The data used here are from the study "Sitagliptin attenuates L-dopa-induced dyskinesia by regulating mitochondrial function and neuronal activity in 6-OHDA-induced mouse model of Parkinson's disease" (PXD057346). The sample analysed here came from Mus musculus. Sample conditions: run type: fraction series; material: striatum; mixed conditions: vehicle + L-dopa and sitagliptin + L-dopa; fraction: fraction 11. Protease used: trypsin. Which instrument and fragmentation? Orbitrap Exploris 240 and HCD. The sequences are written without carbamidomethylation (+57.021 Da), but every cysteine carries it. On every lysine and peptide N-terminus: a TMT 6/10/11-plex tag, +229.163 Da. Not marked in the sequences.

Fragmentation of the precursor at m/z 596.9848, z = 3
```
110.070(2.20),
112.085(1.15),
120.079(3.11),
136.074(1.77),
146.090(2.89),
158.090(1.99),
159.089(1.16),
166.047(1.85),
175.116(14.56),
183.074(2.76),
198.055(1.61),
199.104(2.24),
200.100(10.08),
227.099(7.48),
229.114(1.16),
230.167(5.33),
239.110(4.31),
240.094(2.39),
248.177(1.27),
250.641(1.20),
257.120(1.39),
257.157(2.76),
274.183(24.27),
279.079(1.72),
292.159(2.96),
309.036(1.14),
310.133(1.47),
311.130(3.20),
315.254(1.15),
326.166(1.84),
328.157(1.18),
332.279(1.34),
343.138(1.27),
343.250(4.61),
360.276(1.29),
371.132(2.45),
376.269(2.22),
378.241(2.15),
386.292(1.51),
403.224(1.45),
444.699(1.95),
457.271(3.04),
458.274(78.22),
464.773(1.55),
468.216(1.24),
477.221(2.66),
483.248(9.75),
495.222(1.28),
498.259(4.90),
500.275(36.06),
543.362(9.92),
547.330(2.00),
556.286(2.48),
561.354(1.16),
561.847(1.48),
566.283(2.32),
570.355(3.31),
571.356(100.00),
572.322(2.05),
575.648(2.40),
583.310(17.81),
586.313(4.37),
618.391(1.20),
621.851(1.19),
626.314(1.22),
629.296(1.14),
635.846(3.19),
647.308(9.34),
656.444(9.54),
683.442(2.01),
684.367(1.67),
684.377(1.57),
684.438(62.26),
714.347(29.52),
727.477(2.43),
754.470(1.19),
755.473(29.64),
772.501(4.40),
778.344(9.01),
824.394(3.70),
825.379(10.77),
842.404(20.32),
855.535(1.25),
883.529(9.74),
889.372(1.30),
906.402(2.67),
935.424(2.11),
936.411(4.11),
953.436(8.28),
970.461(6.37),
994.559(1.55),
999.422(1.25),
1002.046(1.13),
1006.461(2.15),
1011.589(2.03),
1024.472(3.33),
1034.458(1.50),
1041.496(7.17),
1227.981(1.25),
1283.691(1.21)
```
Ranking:
1. LDLIAQQMM[Oxidation]PEVR - 98%
Modifications: oxidation on M9
Mass error: -8.4 ppm
Share of listed intensity explained: 80%
Cleavages seen: 12 of 12
From protein: V-type proton ATPase subunit E 1 (Atp6v1e1, P50518)
Neutral mass: 1787.933 Da
Order not fixed by the main ion series: none
Peak assignments: 112.085 imm. R-NH3; 158.090 y1-NH3+; 175.116 y1+; 199.104 internal-PE-CO; 200.100 internal-AQ; 227.099 internal-PE; 229.114 internal-DL; 230.167 cleaved tag; 250.641 y4++; 257.120 internal-QQ; 257.157 y2-NH3+; 274.183 y2+; 279.079 internal-MM[Oxidation]; 315.254 a1+; 326.166 internal-PEV; 328.157 internal-AQQ; 343.250 b1+; 403.224 y3+; 444.699 y7-H2O++; 458.274 b2+; 483.248 y4-NH3+; 500.275 y4+; 543.362 a3+; 571.356 b3+; 575.648 precursor-CH4SO+++; 583.310 y5-CH4SO+; 629.296 y5-H2O+; 647.308 y5+; 656.444 a4+; 684.438 b4+; 714.347 y6-CH4SO+; 727.477 a5+; 755.473 b5+; 778.344 y6+; 842.404 y7-CH4SO+; 855.535 a6+; 883.529 b6+; 889.372 y7-NH3+; 906.402 y7+; 970.461 y8-CH4SO+; 994.559 b7-NH3+; 1011.589 b7+; 1034.458 y8+; 1041.496 y9-CH4SO+